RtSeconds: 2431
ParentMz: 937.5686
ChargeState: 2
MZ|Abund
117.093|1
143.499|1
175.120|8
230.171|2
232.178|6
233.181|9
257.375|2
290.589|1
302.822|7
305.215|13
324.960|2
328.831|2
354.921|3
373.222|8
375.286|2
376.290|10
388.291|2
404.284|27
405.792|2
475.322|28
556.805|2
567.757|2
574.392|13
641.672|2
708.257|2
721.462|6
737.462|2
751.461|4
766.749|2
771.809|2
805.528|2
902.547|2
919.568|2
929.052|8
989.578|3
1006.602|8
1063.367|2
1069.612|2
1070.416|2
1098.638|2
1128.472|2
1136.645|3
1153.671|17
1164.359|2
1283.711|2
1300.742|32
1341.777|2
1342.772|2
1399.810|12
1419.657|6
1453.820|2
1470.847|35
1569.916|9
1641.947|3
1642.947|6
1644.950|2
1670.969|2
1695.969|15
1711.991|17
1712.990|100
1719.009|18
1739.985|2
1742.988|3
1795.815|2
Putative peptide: [TMTpro]-VAVFFSNK[TMTpro]PTR
Match probability: 0.99
Calculated mass: 1873.1071 Da
Precursor error: +8.3 ppm
Matched intensity: 49%
Cleavages seen: 9 of 10
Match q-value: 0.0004
Marked peaks: 175.120 [y1], 373.222 [y3], 805.528 [y4], 919.568 [y5], 1006.602 [y6], 1153.671 [y7], 1300.742 [y8], 1399.810 [y9], 1470.847 [y10], 404.284 [b1], 475.322 [b2], 574.392 [b3], 721.462 [b4], 1069.612 [b7], 751.461 [b8^2], 902.547 [y5-NH3], 989.578 [y6-NH3], 1136.645 [y7-NH3], 1283.711 [y8-NH3], 1453.820 [y10-NH3], 376.290 [a1], 929.052 [p-NH3^2], 305.215 [tag ion]

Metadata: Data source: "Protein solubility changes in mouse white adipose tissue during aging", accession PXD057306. The sample was prepared from Mus musculus. Experimental condition: run type: fraction series; material: white adipose tissue; fraction: basic pH reverse phase fraction 12. Proteins were subjected to digestion with trypsin. MS/MS on Q Exactive HF, fragmentation by HCD.